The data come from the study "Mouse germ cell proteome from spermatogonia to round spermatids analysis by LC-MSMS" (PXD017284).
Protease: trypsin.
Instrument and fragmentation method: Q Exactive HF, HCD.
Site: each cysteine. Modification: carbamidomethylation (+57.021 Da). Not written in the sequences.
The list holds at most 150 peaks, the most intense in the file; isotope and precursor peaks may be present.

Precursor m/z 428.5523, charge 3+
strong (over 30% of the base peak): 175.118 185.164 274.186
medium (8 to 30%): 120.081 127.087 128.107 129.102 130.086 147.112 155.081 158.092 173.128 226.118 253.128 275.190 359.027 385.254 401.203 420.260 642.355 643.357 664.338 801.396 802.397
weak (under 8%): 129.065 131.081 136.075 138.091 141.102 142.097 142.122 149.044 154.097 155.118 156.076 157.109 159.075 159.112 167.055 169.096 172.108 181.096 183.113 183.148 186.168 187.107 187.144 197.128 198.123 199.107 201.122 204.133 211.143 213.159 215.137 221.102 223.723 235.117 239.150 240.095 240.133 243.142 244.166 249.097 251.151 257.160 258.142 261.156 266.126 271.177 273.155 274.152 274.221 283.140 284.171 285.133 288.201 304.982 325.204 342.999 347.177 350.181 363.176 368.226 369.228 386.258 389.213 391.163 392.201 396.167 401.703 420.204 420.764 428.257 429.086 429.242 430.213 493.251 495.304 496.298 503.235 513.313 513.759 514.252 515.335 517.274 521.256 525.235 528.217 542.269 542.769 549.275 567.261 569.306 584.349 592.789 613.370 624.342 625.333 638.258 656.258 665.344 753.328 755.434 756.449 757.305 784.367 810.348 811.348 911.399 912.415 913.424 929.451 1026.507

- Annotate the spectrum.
  175.118,y1
274.186,y2
389.213,y3
517.274,y4
664.338,y5
801.396,y6
401.203,y6++
929.451,y7
1026.507,y8
513.759,y8++
542.269,y9++
592.789,y10++
201.122,b2
258.142,b3
157.109,y1-H2O
158.092,y1-NH3
257.160,y2-NH3
784.367,y6-NH3
392.201,y6-H2O++
183.113,b2-H2O
240.133,b3-H2O
173.128,a2
127.087,int GP-CO
131.081,int TG-CO
155.081,int GP
159.075,int TG
198.123,int PQ-CO
226.118,int PQ
266.126,int QH
283.140,int GPQ
285.133,int HF
363.176,int PQH
391.163,int FQD
528.217,int HFQD
753.328,int PQHFQD
120.081,immonium F
275.190,y2 isotope
401.703,y6++ isotope
542.769,y9++ isotope
665.344,y5 isotope
802.397,y6 isotope

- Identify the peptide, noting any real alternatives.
  VTGPQHFQDVR, probability 0.99

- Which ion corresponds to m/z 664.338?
  The peak at m/z 664.338 is assigned to y5, which represents the last 5 residues (FQDVR), charge 1+.

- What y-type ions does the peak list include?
  y1, y2, y3, y4, y5, y6, y7, y8, y9 and y10.

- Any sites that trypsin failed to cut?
  None were missed.

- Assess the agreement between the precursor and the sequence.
  With a calculated m/z of 428.5546, the error comes to -5.3 ppm.